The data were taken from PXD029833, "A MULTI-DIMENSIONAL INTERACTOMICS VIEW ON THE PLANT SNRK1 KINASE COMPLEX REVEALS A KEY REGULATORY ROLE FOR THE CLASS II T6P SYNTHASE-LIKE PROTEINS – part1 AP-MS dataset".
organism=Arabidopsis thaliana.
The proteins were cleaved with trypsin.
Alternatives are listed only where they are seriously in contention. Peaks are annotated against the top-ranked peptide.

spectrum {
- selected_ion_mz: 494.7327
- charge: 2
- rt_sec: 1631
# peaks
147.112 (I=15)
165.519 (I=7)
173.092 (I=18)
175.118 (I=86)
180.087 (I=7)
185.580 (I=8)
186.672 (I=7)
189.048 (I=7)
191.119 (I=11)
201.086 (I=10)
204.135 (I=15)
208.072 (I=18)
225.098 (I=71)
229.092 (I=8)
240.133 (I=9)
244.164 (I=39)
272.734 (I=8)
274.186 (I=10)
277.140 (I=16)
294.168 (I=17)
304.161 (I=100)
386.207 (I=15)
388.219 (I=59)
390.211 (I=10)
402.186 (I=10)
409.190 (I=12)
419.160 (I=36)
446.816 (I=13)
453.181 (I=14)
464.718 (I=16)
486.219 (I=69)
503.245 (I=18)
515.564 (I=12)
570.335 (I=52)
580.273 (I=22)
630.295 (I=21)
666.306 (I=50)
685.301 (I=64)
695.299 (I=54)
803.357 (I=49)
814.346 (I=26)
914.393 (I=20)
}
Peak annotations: 175.118 y1, 304.161 y2, 580.273 y4, 695.299 y5, 294.168 b2, 409.190 b3, 685.301 b5, 814.346 b6, 277.140 b2-NH3, 486.219 precursor-NH3 2+
First choice: HRDFEER (95%)
Share of listed intensity explained: 41% | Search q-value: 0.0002